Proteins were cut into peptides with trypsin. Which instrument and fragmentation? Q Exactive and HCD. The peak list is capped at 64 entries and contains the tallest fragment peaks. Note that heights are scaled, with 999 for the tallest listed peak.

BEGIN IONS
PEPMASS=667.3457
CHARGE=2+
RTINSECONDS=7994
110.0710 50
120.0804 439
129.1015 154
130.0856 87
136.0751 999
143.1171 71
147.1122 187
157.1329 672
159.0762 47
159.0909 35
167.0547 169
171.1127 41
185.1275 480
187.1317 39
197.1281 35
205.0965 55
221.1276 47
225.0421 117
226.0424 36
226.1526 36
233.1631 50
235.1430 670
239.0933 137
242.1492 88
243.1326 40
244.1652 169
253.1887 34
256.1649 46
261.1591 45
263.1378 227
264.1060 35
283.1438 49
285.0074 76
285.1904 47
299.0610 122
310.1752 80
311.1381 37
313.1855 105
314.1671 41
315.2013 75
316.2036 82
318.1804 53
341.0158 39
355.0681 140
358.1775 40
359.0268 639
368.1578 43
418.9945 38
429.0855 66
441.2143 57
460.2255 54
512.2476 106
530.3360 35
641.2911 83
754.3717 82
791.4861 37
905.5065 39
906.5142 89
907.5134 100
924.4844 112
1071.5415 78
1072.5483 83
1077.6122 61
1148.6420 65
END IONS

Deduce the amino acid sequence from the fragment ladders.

Neutral precursor mass: 1332.677 Da, from m/z 667.3457 at charge 2+.

Beginning at water plus a proton (19.018), read the y ions from the C-terminus:
y1 147.1122: +128.0944 = K
y2 310.1752: +163.0630 = Y
y3 441.2143: +131.0391 = M
y4 512.2476: +71.0333 = A
y5 641.2911: +129.0435 = E
y6 754.3717: +113.0806 = L/I
y8 924.4844: +170.1127 = a gap that could be A + V, or G + L/I
y9 1071.5415: +147.0571 = F
Spacing between the final y ion and MH+: 262.14 = a gap that could be V + Y

That gives (262.14 Da)F(170.1127 Da)LEAMYK; these steps do not settle the rest. Read L as L or I.

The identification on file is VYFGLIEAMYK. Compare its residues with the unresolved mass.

- VY: calculated 262.132, observed 262.14
- GL: calculated 170.106, observed 170.1127
The peptide's calculated mass is 1332.679 Da.

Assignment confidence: 99%
Ion assignments: 136.0751: imm. Y; 235.1430: a(2); 120.0804: imm. F; 263.1378: b(2); 147.1122: y(1); 129.1015: y(1)-H2O; 924.4844: y(8); 512.2476: y(4); 130.0856: y(1)-NH3; 1072.5483: y(9)+i; 641.2911: y(5); 754.3717: y(6); 310.1752: y(2); 1071.5415: y(9); 441.2143: y(3); 318.1804: FGL internal; 368.1578: YFG internal; 314.1671: IEA internal